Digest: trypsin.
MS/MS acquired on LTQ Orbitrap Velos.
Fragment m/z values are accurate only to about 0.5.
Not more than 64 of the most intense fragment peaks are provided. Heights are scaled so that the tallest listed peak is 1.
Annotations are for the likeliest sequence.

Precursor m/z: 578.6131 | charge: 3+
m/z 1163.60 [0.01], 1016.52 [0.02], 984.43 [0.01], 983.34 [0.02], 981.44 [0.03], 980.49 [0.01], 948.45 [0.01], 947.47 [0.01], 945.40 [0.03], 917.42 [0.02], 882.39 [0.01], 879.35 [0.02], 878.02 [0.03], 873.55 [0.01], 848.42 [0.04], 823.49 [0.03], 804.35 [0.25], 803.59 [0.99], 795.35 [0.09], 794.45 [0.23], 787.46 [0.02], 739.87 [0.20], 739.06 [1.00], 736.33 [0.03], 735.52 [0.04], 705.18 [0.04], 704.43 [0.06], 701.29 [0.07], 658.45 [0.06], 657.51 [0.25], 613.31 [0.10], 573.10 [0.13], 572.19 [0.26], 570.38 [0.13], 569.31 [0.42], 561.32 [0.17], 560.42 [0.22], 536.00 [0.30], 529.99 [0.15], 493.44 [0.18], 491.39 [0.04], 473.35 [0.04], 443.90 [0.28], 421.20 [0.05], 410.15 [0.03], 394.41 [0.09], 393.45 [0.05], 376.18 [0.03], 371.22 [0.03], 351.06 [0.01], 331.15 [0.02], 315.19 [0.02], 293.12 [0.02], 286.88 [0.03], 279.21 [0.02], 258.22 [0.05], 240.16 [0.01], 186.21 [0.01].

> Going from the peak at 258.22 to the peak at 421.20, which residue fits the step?
Between the peaks lies a gap of 162.98, matching tyrosine (Y), for which the residue mass is 163.06.

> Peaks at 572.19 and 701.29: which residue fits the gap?
The match is glutamate (E): gap 129.10, residue mass 129.04.

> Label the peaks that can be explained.
y4 (572.19), y4++ (286.88), y5 +E (701.29), y7++ +GK (443.90), y8++ +V (493.44), y11++ +NDV (657.51), y12++ +Y (739.06), y13++ +E (803.59), y13+++ (536.00), b3 +GAE (258.22), b4 +Y (421.20), b8 (848.42), y13-H2O++ (794.45), y4 M+1 (573.10)

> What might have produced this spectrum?
GAEYNDVVGKEPNWR, near certain, 99%